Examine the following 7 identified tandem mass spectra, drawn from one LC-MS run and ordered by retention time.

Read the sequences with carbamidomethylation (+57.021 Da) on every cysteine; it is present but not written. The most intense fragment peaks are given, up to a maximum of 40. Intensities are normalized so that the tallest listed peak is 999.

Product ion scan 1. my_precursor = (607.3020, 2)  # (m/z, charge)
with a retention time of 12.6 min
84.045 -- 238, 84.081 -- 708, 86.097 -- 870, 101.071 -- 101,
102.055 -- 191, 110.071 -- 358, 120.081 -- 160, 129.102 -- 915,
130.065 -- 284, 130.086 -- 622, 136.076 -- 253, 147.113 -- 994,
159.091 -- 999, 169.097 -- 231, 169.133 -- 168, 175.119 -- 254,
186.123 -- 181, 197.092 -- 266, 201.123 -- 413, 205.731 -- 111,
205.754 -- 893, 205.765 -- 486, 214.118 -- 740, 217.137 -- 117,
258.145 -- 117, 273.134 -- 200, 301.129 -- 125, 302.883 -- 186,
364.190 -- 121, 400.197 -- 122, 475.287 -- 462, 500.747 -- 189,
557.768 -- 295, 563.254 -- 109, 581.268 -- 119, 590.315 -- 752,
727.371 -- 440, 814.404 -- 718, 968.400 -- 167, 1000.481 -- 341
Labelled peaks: {"84.081": "immonium K-NH3", "86.097": "immonium L/I", "110.071": "immonium H", "129.102": "y1-H2O", "130.086": "y1-NH3", "147.113": "y1", "159.091": "immonium W", "186.123": "a2", "197.092": "b2-NH3", "214.118": "b2", "273.134": "int(NW-CO)", "301.129": "int(NW)", "364.190": "y7^2+", "400.197": "b3", "475.287": "y5", "500.747": "y9^2+", "557.768": "y10^2+", "590.315": "y6", "727.371": "y7", "814.404": "y8", "1000.481": "y9"}
Peptide: VNWSHN(+0.98)GTGIK
Estimated confidence: 98%
Molecular formula: C53H80N16O17; Error: +0.6 ppm; Backbone bonds with an ion: 7 of 10; Order taken from the database: G7-I10

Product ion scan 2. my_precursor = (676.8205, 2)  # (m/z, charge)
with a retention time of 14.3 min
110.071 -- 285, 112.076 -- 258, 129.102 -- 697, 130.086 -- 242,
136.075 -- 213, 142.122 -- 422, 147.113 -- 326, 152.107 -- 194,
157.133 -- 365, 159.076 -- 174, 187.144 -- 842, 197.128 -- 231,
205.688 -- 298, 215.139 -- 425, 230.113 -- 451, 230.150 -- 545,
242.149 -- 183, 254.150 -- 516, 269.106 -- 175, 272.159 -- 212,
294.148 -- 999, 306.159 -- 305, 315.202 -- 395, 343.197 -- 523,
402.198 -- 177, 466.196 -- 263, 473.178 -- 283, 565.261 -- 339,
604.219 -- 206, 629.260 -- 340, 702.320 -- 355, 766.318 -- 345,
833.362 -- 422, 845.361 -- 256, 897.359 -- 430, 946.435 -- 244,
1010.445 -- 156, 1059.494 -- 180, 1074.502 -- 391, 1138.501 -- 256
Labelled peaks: {"110.071": "immonium H", "129.102": "y1-H2O", "130.086": "y1-NH3", "136.075": "immonium Y", "147.113": "y1", "159.076": "int(TG)", "187.144": "a2", "197.128": "b2-H2O", "215.139": "b2", "230.113": "int(TGA)", "230.150": "y2-CH4SO", "242.149": "int(GAI)", "254.150": "b3-H2O", "269.106": "int(MH)", "272.159": "b3", "294.148": "y2", "315.202": "a4", "343.197": "b4", "402.198": "y4-CH4SO", "466.196": "y4", "473.178": "int(HYGN(+0.98))", "565.261": "y5-CH4SO", "629.260": "y5", "702.320": "y6-CH4SO", "766.318": "y6", "833.362": "y7-CH4SO", "897.359": "y7", "1010.445": "y8", "1059.494": "b10", "1074.502": "y10-CH4SO", "1138.501": "y10"}
Peptide: LTGAIMHYGN(+0.98)M(+15.99)K
Estimated confidence: 99%
Molecular formula: C58H93N15O18S2; Error: +0.0 ppm; Backbone bonds with an ion: 9 of 11; Order taken from the database: L1-T2, G9-N10

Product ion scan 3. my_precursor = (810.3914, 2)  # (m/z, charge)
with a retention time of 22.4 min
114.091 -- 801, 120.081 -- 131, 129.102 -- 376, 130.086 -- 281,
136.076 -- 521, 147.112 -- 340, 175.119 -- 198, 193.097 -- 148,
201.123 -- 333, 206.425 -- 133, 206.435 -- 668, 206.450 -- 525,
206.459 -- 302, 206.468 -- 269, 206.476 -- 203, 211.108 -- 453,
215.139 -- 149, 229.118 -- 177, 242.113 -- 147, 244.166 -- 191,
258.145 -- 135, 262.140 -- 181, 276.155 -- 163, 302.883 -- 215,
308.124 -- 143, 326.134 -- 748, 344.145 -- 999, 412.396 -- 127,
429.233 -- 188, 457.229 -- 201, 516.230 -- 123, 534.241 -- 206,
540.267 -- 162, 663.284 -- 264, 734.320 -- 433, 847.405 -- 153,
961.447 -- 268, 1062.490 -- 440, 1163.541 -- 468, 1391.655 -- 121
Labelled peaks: {"114.091": "a1", "129.102": "y1-H2O", "130.086": "y1-NH3", "147.112": "y1", "201.123": "a2", "211.108": "b2-H2O", "215.139": "int(LT)", "229.118": "b2", "258.145": "y2-H2O", "276.155": "y2", "326.134": "b3-H2O", "344.145": "b3", "429.233": "a4", "457.229": "b4", "516.230": "y4-H2O", "534.241": "y4", "540.267": "b5-H2O", "663.284": "y5", "734.320": "y6", "847.405": "y7", "961.447": "y8", "1062.490": "y9", "1163.541": "y10", "1391.655": "y12"}
Peptide: (+42.01)-VSDLTTNLAEEEEK
Estimated confidence: 85%
Other possibilities: another sequence or form (15%)
Molecular formula: C67H110N16O30; Error: +6.7 ppm; Backbone bonds with an ion: 11 of 13; Order taken from the database: V1-S2

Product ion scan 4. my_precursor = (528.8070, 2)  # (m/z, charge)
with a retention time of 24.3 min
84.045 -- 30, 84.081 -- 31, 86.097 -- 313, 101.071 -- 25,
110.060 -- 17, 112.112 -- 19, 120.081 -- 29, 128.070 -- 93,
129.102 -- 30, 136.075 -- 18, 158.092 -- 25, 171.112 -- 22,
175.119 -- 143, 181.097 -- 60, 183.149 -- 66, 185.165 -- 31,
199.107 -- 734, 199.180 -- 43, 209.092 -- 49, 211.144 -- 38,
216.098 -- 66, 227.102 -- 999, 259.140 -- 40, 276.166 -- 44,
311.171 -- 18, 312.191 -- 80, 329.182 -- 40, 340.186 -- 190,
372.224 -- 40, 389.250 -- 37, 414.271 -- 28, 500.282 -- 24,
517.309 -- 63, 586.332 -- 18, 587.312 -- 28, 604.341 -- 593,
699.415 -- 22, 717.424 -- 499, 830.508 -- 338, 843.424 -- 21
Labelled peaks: {"84.045": "immonium E-H2O", "86.097": "immonium L/I", "101.071": "immonium Q", "128.070": "a1", "158.092": "y1-NH3", "175.119": "y1", "199.107": "a2", "209.092": "b2-H2O", "216.098": "int(SQ)", "227.102": "b2", "259.140": "y2-NH3", "276.166": "y2", "311.171": "int(ISQ-H2O)", "312.191": "a3", "329.182": "int(ISQ)", "340.186": "b3", "372.224": "y3-NH3", "389.250": "y3", "500.282": "y4-NH3", "517.309": "y4", "586.332": "y5-H2O", "587.312": "y5-NH3", "604.341": "y5", "699.415": "y6-H2O", "717.424": "y6", "830.508": "y7"}
Peptide: (+26.02)-EALISQLTR
Estimated confidence: 90%
Error: +1.8 ppm; Backbone bonds with an ion: 7 of 8; Order taken from the database: E1-A2

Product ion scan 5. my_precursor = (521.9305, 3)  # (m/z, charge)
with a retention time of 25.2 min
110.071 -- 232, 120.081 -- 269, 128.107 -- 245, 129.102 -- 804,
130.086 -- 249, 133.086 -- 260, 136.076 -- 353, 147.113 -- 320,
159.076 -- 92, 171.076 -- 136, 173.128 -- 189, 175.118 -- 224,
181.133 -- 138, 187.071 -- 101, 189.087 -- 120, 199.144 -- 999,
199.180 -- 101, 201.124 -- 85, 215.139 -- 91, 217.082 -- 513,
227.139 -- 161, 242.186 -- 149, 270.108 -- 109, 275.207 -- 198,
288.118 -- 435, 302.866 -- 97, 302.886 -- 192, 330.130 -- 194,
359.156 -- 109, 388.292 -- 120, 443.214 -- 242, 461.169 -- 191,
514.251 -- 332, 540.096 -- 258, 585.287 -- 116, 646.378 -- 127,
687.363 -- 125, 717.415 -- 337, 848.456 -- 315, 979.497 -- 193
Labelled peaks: {"129.102": "y1-H2O", "130.086": "y1-NH3", "147.113": "y1", "199.144": "a2", "227.139": "b2", "270.108": "int(TDA-H2O)", "275.207": "y2", "288.118": "int(TDA)", "330.130": "int(AEE)", "359.156": "int(TDAA)", "388.292": "y3", "443.214": "b4", "461.169": "int(MAEE)", "514.251": "b5", "585.287": "b6", "646.378": "y5", "717.415": "y6", "848.456": "y7", "979.497": "y8"}
Peptide: (+42.01)-AITDAAMMAEELKK
Estimated confidence: 90%
Molecular formula: C66H114N16O23S2; Error: +0.8 ppm; Backbone bonds with an ion: 10 of 13; Order taken from the database: A1-I2, T3-D4

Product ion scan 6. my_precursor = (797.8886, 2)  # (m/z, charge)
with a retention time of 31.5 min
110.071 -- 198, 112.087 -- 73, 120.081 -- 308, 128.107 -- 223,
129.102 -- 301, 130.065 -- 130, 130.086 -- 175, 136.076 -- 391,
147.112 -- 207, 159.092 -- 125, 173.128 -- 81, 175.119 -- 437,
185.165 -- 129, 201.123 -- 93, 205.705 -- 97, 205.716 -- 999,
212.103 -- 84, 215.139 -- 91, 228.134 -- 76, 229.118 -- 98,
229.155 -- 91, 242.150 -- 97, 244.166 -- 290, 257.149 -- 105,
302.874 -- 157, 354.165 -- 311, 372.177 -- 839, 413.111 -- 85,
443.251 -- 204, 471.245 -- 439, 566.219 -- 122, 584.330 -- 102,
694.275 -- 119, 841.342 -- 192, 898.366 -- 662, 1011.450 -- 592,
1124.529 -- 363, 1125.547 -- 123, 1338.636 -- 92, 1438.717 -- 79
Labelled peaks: {"112.087": "immonium R-NH3", "120.081": "immonium F", "128.107": "a1", "175.119": "y1", "229.155": "a2", "257.149": "b2", "354.165": "b3-H2O", "372.177": "b3", "443.251": "a4", "471.245": "b4", "566.219": "y4", "584.330": "b5", "694.275": "y5", "841.342": "y6", "898.366": "y7", "1011.450": "y8", "1124.529": "y9", "1338.636": "y11"}
Peptide: (+42.01)-ITDVIIGFQACCR
Estimated confidence: 85%
Other possibilities: another sequence or form (15%)
Molecular formula: C68H111N19O21S2; Error: -1.1 ppm; Backbone bonds with an ion: 9 of 12; Order taken from the database: I1-T2, A10-C12

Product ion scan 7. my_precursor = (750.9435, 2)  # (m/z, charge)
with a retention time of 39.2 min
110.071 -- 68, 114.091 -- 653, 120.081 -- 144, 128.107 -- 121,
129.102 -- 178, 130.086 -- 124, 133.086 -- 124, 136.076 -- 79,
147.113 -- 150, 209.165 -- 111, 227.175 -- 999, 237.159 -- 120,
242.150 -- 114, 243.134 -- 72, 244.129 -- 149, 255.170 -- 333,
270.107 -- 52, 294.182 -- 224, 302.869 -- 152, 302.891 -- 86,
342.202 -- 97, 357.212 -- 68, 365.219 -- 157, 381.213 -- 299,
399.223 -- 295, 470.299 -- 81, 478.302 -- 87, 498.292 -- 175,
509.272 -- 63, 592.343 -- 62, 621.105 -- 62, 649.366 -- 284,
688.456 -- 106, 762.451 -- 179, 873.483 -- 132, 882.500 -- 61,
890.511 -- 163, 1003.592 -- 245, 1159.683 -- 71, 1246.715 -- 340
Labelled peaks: {"114.091": "a1", "120.081": "immonium F", "129.102": "y1-H2O", "130.086": "y1-NH3", "147.113": "y1", "227.175": "a2", "237.159": "b2-H2O", "242.150": "int(LQ)", "244.129": "int(SGV)", "255.170": "b2", "294.182": "y2", "342.202": "b3", "357.212": "int(ISGV)", "365.219": "y3", "381.213": "b4-H2O", "399.223": "b4", "470.299": "a5", "478.302": "y4", "498.292": "b5", "592.343": "y5", "649.366": "y6", "762.451": "y7", "873.483": "y8-NH3", "890.511": "y8", "1003.592": "y9", "1159.683": "y11", "1246.715": "y12"}
Peptide: (+42.01)-VISGVLQLGNIAFK
Estimated confidence: 85%
Other possibilities: another sequence or form (15%)
Molecular formula: C70H117N17O19; Error: +0.9 ppm; Backbone bonds with an ion: 12 of 13; Order taken from the database: V1-I2

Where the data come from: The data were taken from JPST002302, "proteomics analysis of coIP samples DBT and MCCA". The sample analysed here came from Mus musculus. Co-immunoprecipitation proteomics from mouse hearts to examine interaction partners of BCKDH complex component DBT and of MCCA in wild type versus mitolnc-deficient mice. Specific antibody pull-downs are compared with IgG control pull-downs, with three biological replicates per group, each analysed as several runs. Conditions of this sample: genotype: wild type; treatment: IgG control pull-down. Proteins were proteolysed with trypsin. Fragmentation was carried out by HCD, with Q Exactive as the instrument.